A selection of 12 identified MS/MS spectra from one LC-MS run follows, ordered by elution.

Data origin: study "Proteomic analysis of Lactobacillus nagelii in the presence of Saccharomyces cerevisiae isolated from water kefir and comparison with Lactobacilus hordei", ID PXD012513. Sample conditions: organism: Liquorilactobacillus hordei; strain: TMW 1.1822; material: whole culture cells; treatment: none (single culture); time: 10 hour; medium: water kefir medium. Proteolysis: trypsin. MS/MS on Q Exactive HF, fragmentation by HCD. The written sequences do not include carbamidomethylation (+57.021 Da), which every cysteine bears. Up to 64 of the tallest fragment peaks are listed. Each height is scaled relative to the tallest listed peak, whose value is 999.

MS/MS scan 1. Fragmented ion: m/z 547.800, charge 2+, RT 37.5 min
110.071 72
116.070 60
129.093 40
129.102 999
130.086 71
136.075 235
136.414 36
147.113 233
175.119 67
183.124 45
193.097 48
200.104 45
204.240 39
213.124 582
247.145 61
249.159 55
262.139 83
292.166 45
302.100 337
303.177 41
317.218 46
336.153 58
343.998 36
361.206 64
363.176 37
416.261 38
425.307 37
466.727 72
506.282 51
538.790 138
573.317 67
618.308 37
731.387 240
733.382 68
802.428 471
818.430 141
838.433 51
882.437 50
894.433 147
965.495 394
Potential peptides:
1) KYALEQVDK via the M+1 peak | very high
Explained peaks:
110.071 72 n/a
116.070 60 n/a
129.093 40 n/a
129.102 999 y1-H2O
130.086 71 y1-NH3
136.075 235 Imm-Y
136.414 36 n/a
147.113 233 y1
175.119 67 n/a
183.124 45 n/a
193.097 48 n/a
200.104 45 n/a
204.240 39 n/a
213.124 582 n/a
247.145 61 n/a
249.159 55 n/a
262.139 83 y2
292.166 45 b2
302.100 337 n/a
303.177 41 n/a
317.218 46 n/a
336.153 58 n/a
343.998 36 n/a
361.206 64 y3
363.176 37 n/a
416.261 38 n/a
425.307 37 n/a
466.727 72 n/a
506.282 51 n/a
538.790 138 prec-NH3++
573.317 67 n/a
618.308 37 y5
731.387 240 y6
733.382 68 b6
802.428 471 y7
818.430 141 n/a
838.433 51 n/a
882.437 50 n/a
894.433 147 n/a
965.495 394 y8

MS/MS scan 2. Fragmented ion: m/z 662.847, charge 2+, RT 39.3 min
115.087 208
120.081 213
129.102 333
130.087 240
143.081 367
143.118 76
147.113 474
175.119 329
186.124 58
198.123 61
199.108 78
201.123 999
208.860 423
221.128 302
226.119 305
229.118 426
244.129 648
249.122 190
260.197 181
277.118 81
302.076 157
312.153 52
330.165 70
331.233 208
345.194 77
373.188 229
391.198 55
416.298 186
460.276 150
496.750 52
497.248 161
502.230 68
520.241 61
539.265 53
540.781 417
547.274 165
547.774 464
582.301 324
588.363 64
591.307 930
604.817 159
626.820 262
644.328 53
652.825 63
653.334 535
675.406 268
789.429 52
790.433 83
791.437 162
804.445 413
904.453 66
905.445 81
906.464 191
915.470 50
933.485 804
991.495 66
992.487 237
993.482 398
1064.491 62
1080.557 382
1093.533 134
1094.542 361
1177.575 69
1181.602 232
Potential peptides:
1) AATFEESKEALK via the M+1 peak | very high
Explained peaks:
115.087 208 a2
120.081 213 Imm-F
129.102 333 y1-H2O
130.087 240 y1-NH3
143.081 367 b2
143.118 76 n/a
147.113 474 y1
175.119 329 n/a
186.124 58 n/a
198.123 61 n/a
199.108 78 n/a
201.123 999 n/a
208.860 423 n/a
221.128 302 TF-CO internal
226.119 305 b3-H2O
229.118 426 n/a
244.129 648 b3
249.122 190 TF internal
260.197 181 y2
277.118 81 FE internal
302.076 157 n/a
312.153 52 n/a
330.165 70 n/a
331.233 208 y3
345.194 77 n/a
373.188 229 b4-H2O
391.198 55 b4
416.298 186 n/a
460.276 150 y4
496.750 52 n/a
497.248 161 n/a
502.230 68 b5-H2O
520.241 61 b5
539.265 53 n/a
540.781 417 y9++
547.274 165 n/a
547.774 464 n/a
582.301 324 y10-H2O++
588.363 64 y5
591.307 930 y10++
604.817 159 n/a
626.820 262 y11++
644.328 53 n/a
652.825 63 n/a
653.334 535 prec-H2O++
675.406 268 y6
789.429 52 n/a
790.433 83 n/a
791.437 162 n/a
804.445 413 y7
904.453 66 n/a
905.445 81 n/a
906.464 191 n/a
915.470 50 y8-H2O
933.485 804 y8
991.495 66 n/a
992.487 237 n/a
993.482 398 n/a
1064.491 62 b10
1080.557 382 y9
1093.533 134 n/a
1094.542 361 n/a
1177.575 69 b11
1181.602 232 y10

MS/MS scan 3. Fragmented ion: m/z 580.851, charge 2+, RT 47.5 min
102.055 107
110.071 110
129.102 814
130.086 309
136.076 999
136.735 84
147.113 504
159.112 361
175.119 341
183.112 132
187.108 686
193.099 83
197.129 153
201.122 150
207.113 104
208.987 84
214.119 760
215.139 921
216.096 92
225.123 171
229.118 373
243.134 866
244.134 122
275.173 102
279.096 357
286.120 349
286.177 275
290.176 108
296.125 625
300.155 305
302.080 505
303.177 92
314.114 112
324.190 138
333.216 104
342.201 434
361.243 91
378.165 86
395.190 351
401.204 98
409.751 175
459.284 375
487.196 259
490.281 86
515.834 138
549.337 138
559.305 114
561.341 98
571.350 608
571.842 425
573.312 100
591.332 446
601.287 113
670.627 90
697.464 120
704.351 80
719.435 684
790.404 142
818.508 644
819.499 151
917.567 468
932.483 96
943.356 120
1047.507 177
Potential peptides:
1) ELVVKTETLK via the M+1 peak | very high
Explained peaks:
102.055 107 a1
110.071 110 n/a
129.102 814 y1-H2O
130.086 309 y1-NH3
136.076 999 n/a
136.735 84 n/a
147.113 504 y1
159.112 361 n/a
175.119 341 n/a
183.112 132 n/a
187.108 686 n/a
193.099 83 n/a
197.129 153 n/a
201.122 150 n/a
207.113 104 n/a
208.987 84 n/a
214.119 760 n/a
215.139 921 a2
216.096 92 n/a
225.123 171 b2-H2O
229.118 373 n/a
243.134 866 b2
244.134 122 n/a
275.173 102 n/a
279.096 357 n/a
286.120 349 n/a
286.177 275 n/a
290.176 108 n/a
296.125 625 n/a
300.155 305 n/a
302.080 505 n/a
303.177 92 n/a
314.114 112 n/a
324.190 138 b3-H2O
333.216 104 n/a
342.201 434 b3
361.243 91 y3
378.165 86 n/a
395.190 351 n/a
401.204 98 n/a
409.751 175 y7++
459.284 375 y8++
487.196 259 n/a
490.281 86 y4
515.834 138 y9++
549.337 138 n/a
559.305 114 n/a
561.341 98 n/a
571.350 608 prec-H2O++
571.842 425 prec-NH3++
573.312 100 n/a
591.332 446 y5
601.287 113 n/a
670.627 90 n/a
697.464 120 n/a
704.351 80 n/a
719.435 684 y6
790.404 142 n/a
818.508 644 y7
819.499 151 n/a
917.567 468 y8
932.483 96 n/a
943.356 120 n/a
1047.507 177 n/a

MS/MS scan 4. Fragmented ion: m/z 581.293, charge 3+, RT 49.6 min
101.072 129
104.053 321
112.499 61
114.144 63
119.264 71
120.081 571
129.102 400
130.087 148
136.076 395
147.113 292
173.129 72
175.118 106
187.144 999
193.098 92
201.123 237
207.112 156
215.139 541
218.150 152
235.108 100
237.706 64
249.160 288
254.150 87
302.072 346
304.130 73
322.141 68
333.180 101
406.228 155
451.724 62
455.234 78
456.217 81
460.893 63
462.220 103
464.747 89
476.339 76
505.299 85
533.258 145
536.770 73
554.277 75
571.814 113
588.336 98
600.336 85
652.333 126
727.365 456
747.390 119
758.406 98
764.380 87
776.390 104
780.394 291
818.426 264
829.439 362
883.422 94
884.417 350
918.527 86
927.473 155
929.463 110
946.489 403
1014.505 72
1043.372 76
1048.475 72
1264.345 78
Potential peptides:
1) KTEQITGAMQM[Oxidation]VSTAK via the M+2 peak | very high
Explained peaks:
101.072 129 Imm-Q
104.053 321 Imm-M
112.499 61 n/a
114.144 63 n/a
119.264 71 n/a
120.081 571 n/a
129.102 400 y1-H2O
130.087 148 y1-NH3
136.076 395 n/a
147.113 292 y1
173.129 72 n/a
175.118 106 n/a
187.144 999 n/a
193.098 92 n/a
201.123 237 y2-NH3
207.112 156 n/a
215.139 541 n/a
218.150 152 y2
235.108 100 n/a
237.706 64 n/a
249.160 288 n/a
254.150 87 n/a
302.072 346 n/a
304.130 73 n/a
322.141 68 n/a
333.180 101 n/a
406.228 155 y4
451.724 62 n/a
455.234 78 n/a
456.217 81 y8++
460.893 63 n/a
462.220 103 n/a
464.747 89 n/a
476.339 76 n/a
505.299 85 y5
533.258 145 n/a
536.770 73 n/a
554.277 75 n/a
571.814 113 n/a
588.336 98 y6-CH4SO
600.336 85 b5
652.333 126 y6
727.365 456 n/a
747.390 119 n/a
758.406 98 b7
764.380 87 n/a
776.390 104 n/a
780.394 291 y7
818.426 264 n/a
829.439 362 b8
883.422 94 n/a
884.417 350 n/a
918.527 86 n/a
927.473 155 n/a
929.463 110 n/a
946.489 403 n/a
1014.505 72 n/a
1043.372 76 n/a
1048.475 72 n/a
1264.345 78 n/a

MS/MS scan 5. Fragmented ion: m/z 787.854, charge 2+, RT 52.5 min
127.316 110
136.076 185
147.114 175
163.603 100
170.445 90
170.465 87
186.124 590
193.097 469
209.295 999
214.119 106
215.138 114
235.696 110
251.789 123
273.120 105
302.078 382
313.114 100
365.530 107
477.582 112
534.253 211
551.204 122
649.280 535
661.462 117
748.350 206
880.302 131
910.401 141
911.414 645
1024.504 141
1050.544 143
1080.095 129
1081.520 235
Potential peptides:
1) GYDSAGIYVN[Deamidated]SQDGK | very high
Explained peaks:
127.316 110 n/a
136.076 185 Imm-Y
147.114 175 y1
163.603 100 n/a
170.445 90 n/a
170.465 87 n/a
186.124 590 y2-H2O
193.097 469 a2
209.295 999 n/a
214.119 106 n/a
215.138 114 n/a
235.696 110 n/a
251.789 123 n/a
273.120 105 n/a
302.078 382 n/a
313.114 100 n/a
365.530 107 n/a
477.582 112 n/a
534.253 211 y5
551.204 122 n/a
649.280 535 y6
661.462 117 n/a
748.350 206 y7
880.302 131 n/a
910.401 141 n/a
911.414 645 y8
1024.504 141 y9
1050.544 143 n/a
1080.095 129 n/a
1081.520 235 y10

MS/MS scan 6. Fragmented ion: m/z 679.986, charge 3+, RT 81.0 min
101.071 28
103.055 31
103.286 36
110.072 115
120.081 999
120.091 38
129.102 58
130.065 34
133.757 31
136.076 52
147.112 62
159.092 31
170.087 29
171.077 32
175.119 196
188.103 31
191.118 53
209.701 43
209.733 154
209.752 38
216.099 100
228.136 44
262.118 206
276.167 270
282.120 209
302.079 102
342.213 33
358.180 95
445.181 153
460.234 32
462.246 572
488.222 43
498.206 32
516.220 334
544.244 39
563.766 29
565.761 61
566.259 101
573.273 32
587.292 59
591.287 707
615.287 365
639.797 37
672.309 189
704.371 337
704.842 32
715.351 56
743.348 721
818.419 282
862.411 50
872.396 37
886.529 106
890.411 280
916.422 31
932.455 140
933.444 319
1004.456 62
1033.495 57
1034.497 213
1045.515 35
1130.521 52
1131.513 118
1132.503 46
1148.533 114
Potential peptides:
1) SGHYAVGAFNTN[Deamidated]NLEWTR | high
Explained peaks:
101.071 28 n/a
103.055 31 n/a
103.286 36 n/a
110.072 115 Imm-H
120.081 999 Imm-F
120.091 38 n/a
129.102 58 n/a
130.065 34 n/a
133.757 31 n/a
136.076 52 Imm-Y
147.112 62 n/a
159.092 31 Imm-W
170.087 29 n/a
171.077 32 n/a
175.119 196 y1
188.103 31 NT-CO internal
191.118 53 n/a
209.701 43 n/a
209.733 154 n/a
209.752 38 n/a
216.099 100 NT internal
228.136 44 NL internal
262.118 206 FN internal
276.167 270 y2
282.120 209 b3
302.079 102 n/a
342.213 33 n/a
358.180 95 n/a
445.181 153 b4
460.234 32 n/a
462.246 572 y3
488.222 43 a5
498.206 32 b5-H2O
516.220 334 b5
544.244 39 n/a
563.766 29 n/a
565.761 61 y9-H2O++
566.259 101 y9-NH3++
573.273 32 y4-H2O
587.292 59 a6
591.287 707 y4
615.287 365 b6
639.797 37 y10-NH3++
672.309 189 b7
704.371 337 y5
704.842 32 n/a
715.351 56 a8
743.348 721 b8
818.419 282 y6
862.411 50 n/a
872.396 37 b9-H2O
886.529 106 n/a
890.411 280 b9
916.422 31 y7-NH3
932.455 140 n/a
933.444 319 y7
1004.456 62 b10
1033.495 57 n/a
1034.497 213 y8
1045.515 35 n/a
1130.521 52 y9-H2O
1131.513 118 y9-NH3
1132.503 46 n/a
1148.533 114 y9

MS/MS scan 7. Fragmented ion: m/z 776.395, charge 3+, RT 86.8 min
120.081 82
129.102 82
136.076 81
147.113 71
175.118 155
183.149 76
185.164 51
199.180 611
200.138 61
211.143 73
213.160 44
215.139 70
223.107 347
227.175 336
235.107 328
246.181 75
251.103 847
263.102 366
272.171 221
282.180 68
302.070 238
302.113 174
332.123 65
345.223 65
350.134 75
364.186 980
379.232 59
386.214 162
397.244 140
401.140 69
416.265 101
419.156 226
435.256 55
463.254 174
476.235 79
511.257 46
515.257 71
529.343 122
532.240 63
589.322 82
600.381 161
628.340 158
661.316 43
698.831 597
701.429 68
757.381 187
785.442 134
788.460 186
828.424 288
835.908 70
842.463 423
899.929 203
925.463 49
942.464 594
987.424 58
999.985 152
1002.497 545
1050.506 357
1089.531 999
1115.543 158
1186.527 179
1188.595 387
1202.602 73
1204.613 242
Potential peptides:
1) LLTSIEGDGHVTDEASTALAGIR via the M+1 peak | high
Explained peaks:
120.081 82 n/a
129.102 82 n/a
136.076 81 n/a
147.113 71 n/a
175.118 155 y1
183.149 76 n/a
185.164 51 n/a
199.180 611 a2
200.138 61 n/a
211.143 73 n/a
213.160 44 n/a
215.139 70 n/a
223.107 347 n/a
227.175 336 b2
235.107 328 n/a
246.181 75 n/a
251.103 847 n/a
263.102 366 n/a
272.171 221 n/a
282.180 68 n/a
302.070 238 n/a
302.113 174 n/a
332.123 65 n/a
345.223 65 y3
350.134 75 n/a
364.186 980 n/a
379.232 59 n/a
386.214 162 n/a
397.244 140 b4-H2O
401.140 69 n/a
416.265 101 y4
419.156 226 n/a
435.256 55 n/a
463.254 174 n/a
476.235 79 n/a
511.257 46 n/a
515.257 71 n/a
529.343 122 y5
532.240 63 n/a
589.322 82 n/a
600.381 161 y6
628.340 158 n/a
661.316 43 n/a
698.831 597 n/a
701.429 68 y7
757.381 187 n/a
785.442 134 n/a
788.460 186 y8
828.424 288 n/a
835.908 70 n/a
842.463 423 y9-NH3
899.929 203 y18++
925.463 49 n/a
942.464 594 n/a
987.424 58 n/a
999.985 152 y20++
1002.497 545 n/a
1050.506 357 y21++
1089.531 999 n/a
1115.543 158 n/a
1186.527 179 n/a
1188.595 387 n/a
1202.602 73 n/a
1204.613 242 y12

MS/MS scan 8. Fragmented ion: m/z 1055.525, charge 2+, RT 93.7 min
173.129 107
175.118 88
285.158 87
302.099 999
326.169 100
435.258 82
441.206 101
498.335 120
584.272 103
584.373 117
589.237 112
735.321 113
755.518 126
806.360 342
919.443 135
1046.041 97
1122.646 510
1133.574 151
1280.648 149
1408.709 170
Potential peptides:
1) ELGTNSVQFTLLADDTDAAK via the M+1 peak | high
Explained peaks:
173.129 107 n/a
175.118 88 n/a
285.158 87 n/a
302.099 999 ADD internal
326.169 100 n/a
435.258 82 n/a
441.206 101 n/a
498.335 120 n/a
584.272 103 b6-H2O
584.373 117 n/a
589.237 112 n/a
735.321 113 y7
755.518 126 n/a
806.360 342 y8
919.443 135 y9
1046.041 97 n/a
1122.646 510 n/a
1133.574 151 y11
1280.648 149 y12
1408.709 170 y13

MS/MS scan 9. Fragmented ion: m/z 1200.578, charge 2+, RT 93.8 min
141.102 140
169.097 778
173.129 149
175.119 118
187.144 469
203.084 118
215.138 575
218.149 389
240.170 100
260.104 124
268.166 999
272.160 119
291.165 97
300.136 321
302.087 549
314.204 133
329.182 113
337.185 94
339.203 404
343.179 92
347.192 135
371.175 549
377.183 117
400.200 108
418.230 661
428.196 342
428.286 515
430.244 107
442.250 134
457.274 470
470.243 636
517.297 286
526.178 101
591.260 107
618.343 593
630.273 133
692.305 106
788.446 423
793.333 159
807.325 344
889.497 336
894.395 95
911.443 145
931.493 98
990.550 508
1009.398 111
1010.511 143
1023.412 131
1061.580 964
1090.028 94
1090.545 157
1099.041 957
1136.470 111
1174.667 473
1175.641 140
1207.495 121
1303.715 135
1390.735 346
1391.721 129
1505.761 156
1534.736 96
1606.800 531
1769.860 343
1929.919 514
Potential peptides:
1) AMPAVCYTDSEIATTGLTVAEAK via the M+1 peak | very high
Explained peaks:
141.102 140 PA-CO internal
169.097 778 PA internal
173.129 149 n/a
175.119 118 n/a
187.144 469 LT-CO internal
203.084 118 b2
215.138 575 LT internal
218.149 389 y2
240.170 100 n/a
260.104 124 VC internal
268.166 999 PAV internal
272.160 119 TGL internal
291.165 97 n/a
300.136 321 b3
302.087 549 n/a
314.204 133 LTV internal
329.182 113 y3-H2O
337.185 94 n/a
339.203 404 n/a
343.179 92 a4
347.192 135 y3
371.175 549 b4
377.183 117 n/a
400.200 108 n/a
418.230 661 y4
428.196 342 PAVC internal
428.286 515 n/a
430.244 107 n/a
442.250 134 a5
457.274 470 n/a
470.243 636 b5
517.297 286 y5
526.178 101 n/a
591.260 107 PAVCY internal
618.343 593 y6
630.273 133 b6
692.305 106 PAVCYT internal
788.446 423 y8
793.333 159 b7
807.325 344 n/a
889.497 336 y9
894.395 95 b8
911.443 145 n/a
931.493 98 n/a
990.550 508 y10
1009.398 111 b9
1010.511 143 n/a
1023.412 131 n/a
1061.580 964 y11
1090.028 94 y21-H2O++
1090.545 157 n/a
1099.041 957 y21++
1136.470 111 n/a
1174.667 473 y12
1175.641 140 n/a
1207.495 121 n/a
1303.715 135 y13
1390.735 346 y14
1391.721 129 n/a
1505.761 156 y15
1534.736 96 n/a
1606.800 531 y16
1769.860 343 y17
1929.919 514 y18

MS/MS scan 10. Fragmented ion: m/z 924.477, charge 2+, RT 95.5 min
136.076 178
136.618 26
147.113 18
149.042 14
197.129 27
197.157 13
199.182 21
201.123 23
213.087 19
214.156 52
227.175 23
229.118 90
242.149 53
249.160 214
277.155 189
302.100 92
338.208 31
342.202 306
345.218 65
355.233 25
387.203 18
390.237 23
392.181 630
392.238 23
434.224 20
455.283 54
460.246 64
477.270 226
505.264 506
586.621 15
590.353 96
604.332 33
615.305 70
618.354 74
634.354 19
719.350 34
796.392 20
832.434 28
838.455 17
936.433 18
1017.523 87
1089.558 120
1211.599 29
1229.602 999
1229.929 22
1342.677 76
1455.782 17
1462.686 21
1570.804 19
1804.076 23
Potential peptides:
1) YIDLLPDGQLDVASAEK via the M+1 peak | very high
Explained peaks:
136.076 178 Imm-Y
136.618 26 n/a
147.113 18 y1
149.042 14 n/a
197.129 27 n/a
197.157 13 n/a
199.182 21 LL-CO internal
201.123 23 ID-CO internal
213.087 19 PD internal
214.156 52 QL-CO internal
227.175 23 LL internal
229.118 90 ID internal
242.149 53 QL internal
249.160 214 a2
277.155 189 b2
302.100 92 n/a
338.208 31 n/a
342.202 306 IDL internal
345.218 65 n/a
355.233 25 n/a
387.203 18 n/a
390.237 23 n/a
392.181 630 b3
392.238 23 n/a
434.224 20 y4
455.283 54 n/a
460.246 64 n/a
477.270 226 a4
505.264 506 b4
586.621 15 n/a
590.353 96 a5
604.332 33 y6
615.305 70 y12++
618.354 74 b5
634.354 19 n/a
719.350 34 y7
796.392 20 n/a
832.434 28 y8
838.455 17 n/a
936.433 18 n/a
1017.523 87 y10
1089.558 120 n/a
1211.599 29 y12-H2O
1229.602 999 y12
1229.929 22 n/a
1342.677 76 b12
1455.782 17 y14
1462.686 21 n/a
1570.804 19 y15
1804.076 23 n/a

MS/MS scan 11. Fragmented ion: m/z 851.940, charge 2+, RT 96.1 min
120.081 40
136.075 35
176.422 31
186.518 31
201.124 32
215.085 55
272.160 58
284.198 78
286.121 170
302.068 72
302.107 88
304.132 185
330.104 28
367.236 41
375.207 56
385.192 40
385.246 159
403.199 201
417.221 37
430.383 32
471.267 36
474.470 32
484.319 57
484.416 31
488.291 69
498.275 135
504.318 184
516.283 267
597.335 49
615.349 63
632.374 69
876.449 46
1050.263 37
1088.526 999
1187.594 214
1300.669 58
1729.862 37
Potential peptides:
1) MTAVLVPDEN[Deamidated]GAPLFK | high
Explained peaks:
120.081 40 Imm-F
136.075 35 n/a
176.422 31 n/a
186.518 31 n/a
201.124 32 n/a
215.085 55 b2-H2O
272.160 58 TAV internal
284.198 78 AVL internal
286.121 170 b3-H2O
302.068 72 n/a
302.107 88 n/a
304.132 185 b3
330.104 28 n/a
367.236 41 n/a
375.207 56 a4
385.192 40 b4-H2O
385.246 159 TAVL internal
403.199 201 b4
417.221 37 n/a
430.383 32 n/a
471.267 36 n/a
474.470 32 n/a
484.319 57 n/a
484.416 31 n/a
488.291 69 a5
498.275 135 b5-H2O
504.318 184 y4
516.283 267 b5
597.335 49 b6-H2O
615.349 63 b6
632.374 69 y6
876.449 46 y8
1050.263 37 n/a
1088.526 999 y10
1187.594 214 y11
1300.669 58 y12
1729.862 37 n/a

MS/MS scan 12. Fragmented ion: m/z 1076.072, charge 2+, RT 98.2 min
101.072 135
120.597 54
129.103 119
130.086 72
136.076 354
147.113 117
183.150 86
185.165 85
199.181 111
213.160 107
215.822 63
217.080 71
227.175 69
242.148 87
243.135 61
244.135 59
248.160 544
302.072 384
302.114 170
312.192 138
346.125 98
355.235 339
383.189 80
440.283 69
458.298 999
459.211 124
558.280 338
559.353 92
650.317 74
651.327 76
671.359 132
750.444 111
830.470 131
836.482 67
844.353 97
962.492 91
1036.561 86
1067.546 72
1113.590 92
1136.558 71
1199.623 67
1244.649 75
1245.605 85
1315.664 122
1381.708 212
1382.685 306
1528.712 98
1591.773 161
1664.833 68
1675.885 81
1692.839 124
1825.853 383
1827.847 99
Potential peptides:
1) LLQLNSVHMYDLYTPITK via the M+2 peak | very high
Explained peaks:
101.072 135 Imm-Q
120.597 54 n/a
129.103 119 y1-H2O
130.086 72 y1-NH3
136.076 354 Imm-Y
147.113 117 y1
183.150 86 n/a
185.165 85 n/a
199.181 111 a2
213.160 107 n/a
215.822 63 n/a
217.080 71 n/a
227.175 69 b2
242.148 87 LQ internal
243.135 61 n/a
244.135 59 n/a
248.160 544 y2
302.072 384 n/a
302.114 170 n/a
312.192 138 TPI internal
346.125 98 n/a
355.235 339 b3
383.189 80 n/a
440.283 69 y4-H2O
458.298 999 y4
459.211 124 n/a
558.280 338 n/a
559.353 92 n/a
650.317 74 n/a
651.327 76 n/a
671.359 132 n/a
750.444 111 b7-H2O
830.470 131 n/a
836.482 67 n/a
844.353 97 n/a
962.492 91 n/a
1036.561 86 b9
1067.546 72 n/a
1113.590 92 y9
1136.558 71 n/a
1199.623 67 b10
1244.649 75 n/a
1245.605 85 n/a
1315.664 122 n/a
1381.708 212 n/a
1382.685 306 n/a
1528.712 98 n/a
1591.773 161 n/a
1664.833 68 n/a
1675.885 81 n/a
1692.839 124 n/a
1825.853 383 n/a
1827.847 99 n/a